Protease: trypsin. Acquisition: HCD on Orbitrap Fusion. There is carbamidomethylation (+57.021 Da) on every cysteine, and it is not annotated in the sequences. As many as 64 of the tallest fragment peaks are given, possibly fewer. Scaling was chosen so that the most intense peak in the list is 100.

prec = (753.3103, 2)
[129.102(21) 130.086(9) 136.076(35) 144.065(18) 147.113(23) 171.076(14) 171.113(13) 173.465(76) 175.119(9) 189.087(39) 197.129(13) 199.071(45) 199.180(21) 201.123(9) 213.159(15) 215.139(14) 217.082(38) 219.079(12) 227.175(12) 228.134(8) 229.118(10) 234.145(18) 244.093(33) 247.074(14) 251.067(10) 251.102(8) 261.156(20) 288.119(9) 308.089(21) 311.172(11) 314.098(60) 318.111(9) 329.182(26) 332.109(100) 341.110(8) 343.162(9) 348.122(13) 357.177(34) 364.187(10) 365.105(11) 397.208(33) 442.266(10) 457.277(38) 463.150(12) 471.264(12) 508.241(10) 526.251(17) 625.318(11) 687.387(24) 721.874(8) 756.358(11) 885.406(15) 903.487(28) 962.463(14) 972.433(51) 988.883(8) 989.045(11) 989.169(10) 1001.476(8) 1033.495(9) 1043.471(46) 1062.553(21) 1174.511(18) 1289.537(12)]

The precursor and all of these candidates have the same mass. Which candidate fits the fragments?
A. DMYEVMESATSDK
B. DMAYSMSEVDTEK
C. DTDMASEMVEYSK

Choose C, DTDMASEMVEYSK.

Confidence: very high, 99%
Ion assignments: b3 = 332.109, b3-H2O = 314.098, y8 = 972.433, y9 = 1043.471, b2-H2O = 199.071, a2 = 189.087, b2 = 217.082, imm(Y) = 136.076, y3 = 397.208, y1 = 147.113, y1-H2O = 129.102, y2 = 234.145, y10 = 1174.511, y4 = 526.251, y7 = 885.406, internal DM = 247.074, internal TDM = 348.122, y11 = 1289.537, internal DM-CO = 219.079, b4 = 463.150, y5 = 625.318, y6 = 756.358, y4-H2O = 508.241, internal VE = 229.118, y1-NH3 = 130.086, internal VE-CO = 201.123, internal DMA = 318.111, internal ASE = 288.119, internal YS = 251.102